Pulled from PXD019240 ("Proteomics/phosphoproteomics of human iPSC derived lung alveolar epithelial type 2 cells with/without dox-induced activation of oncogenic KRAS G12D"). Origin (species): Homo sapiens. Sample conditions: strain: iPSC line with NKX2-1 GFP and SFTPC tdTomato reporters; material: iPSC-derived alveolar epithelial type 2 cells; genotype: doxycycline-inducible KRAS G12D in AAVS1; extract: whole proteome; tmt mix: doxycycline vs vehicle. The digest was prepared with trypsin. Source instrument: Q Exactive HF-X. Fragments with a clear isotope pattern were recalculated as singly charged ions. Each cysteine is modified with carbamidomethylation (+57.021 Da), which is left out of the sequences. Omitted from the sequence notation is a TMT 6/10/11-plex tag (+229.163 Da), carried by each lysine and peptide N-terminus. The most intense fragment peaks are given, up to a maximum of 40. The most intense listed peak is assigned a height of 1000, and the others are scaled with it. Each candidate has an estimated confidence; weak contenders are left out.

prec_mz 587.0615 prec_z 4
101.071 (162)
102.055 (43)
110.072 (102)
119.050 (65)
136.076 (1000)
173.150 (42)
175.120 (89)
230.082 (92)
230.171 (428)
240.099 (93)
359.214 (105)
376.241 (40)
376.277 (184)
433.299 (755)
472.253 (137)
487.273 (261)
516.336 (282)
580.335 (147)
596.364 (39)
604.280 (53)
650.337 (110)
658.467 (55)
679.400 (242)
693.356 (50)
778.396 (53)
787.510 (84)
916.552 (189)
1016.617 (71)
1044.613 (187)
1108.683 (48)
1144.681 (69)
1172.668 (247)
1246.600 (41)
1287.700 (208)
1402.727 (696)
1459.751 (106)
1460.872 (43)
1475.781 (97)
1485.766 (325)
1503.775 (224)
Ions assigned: {"376.277": "y1", "433.299": "y2", "580.335": "y3", "658.467": "b2", "787.510": "b3", "916.552": "b4", "1044.613": "b5", "1172.668": "b6", "1287.700": "b7", "1402.727": "b8", "1503.775": "b9", "516.336": "y3-CH4SO", "679.400": "y4-CH4SO", "693.356": "b8-NH3^2+", "1485.766": "b9-H2O", "1016.617": "a5", "1144.681": "a6", "1475.781": "a9", "101.071": "imm. Q", "102.055": "imm. E", "136.076": "imm. Y", "230.171": "intact tag"}
Match: AKEEQQDDTVYM[+15.9949]GK
Match probability: 99%
Precursor mass error: -0.9 ppm | Intensity explained: 79% | Protein match: Dynactin subunit 1 (DCTN1, Q14203) | Neutral mass: 2344.217 Da | Order not shown by the fragments: A1-K2, V10-Y11